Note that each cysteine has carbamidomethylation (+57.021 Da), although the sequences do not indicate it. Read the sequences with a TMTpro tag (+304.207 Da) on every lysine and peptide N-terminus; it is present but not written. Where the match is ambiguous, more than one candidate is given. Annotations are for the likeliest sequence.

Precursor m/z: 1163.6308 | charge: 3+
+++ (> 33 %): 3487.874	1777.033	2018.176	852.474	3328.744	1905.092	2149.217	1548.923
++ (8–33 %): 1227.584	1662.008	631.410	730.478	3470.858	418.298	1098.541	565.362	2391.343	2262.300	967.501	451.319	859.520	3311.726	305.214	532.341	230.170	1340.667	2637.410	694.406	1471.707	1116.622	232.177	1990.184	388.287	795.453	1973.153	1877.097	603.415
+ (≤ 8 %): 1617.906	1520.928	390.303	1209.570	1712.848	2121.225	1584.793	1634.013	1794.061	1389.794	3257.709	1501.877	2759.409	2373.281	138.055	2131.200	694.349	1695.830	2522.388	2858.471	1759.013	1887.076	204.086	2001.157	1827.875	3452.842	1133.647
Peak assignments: 451.319 (y(1)); 565.362 (y(2)); 694.406 (y(3)); 795.453 (y(4)); 852.474 (y(5)); 967.501 (y(6)); 1098.541 (y(7)); 1227.584 (y(8)); 1340.667 (y(9)); 1471.707 (y(10)); 1584.793 (y(11)); 1712.848 (y(12)); 1827.875 (y(13)); 2373.281 (y(15)); 2759.409 (y(18)); 2858.471 (y(19)); 418.298 (b(1)); 532.341 (b(2)); 631.410 (b(3)); 730.478 (b(4)); 859.520 (b(5)); 1116.622 (b(7)); 1548.923 (b(8)); 1662.008 (b(9)); 1777.033 (b(10)); 1905.092 (b(11)); 2018.176 (b(12)); 2149.217 (b(13)); 2262.300 (b(14)); 2391.343 (b(15)); 2522.388 (b(16)); 2637.410 (b(17)); 1209.570 (y(8)-H2O); 1695.830 (y(12)-NH3); 1759.013 (b(10)-H2O); 1887.076 (b(11)-H2O); 2001.157 (b(12)-NH3); 2131.200 (b(13)-H2O); 390.303 (a(1)); 603.415 (a(3)); 1520.928 (a(8)); 1634.013 (a(9)); 1877.097 (a(11)); 1990.184 (a(12)); 2121.225 (a(13)); 305.214 (tag ion)
Peptide candidates:
1) LNVVEQEKIDQLMIEMDGTENK (confidence 99%)
Mods: only the fixed ones
Error: -0.5 ppm
Bonds covered: 20 of 21
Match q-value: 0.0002
Neutral mass: 3487.871 Da
Order not fixed by the main ion series: Q6-E7

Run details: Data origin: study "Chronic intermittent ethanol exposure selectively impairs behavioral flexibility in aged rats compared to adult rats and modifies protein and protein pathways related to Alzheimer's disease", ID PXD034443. Species of origin: Rattus norvegicus. Recorded for this sample: material: hippocampus; time: aged (70 weeks old at start); tmt mix: ethanol gavage and water gavage rats; fraction: 24. enzyme=trypsin. Measured on Q Exactive HF.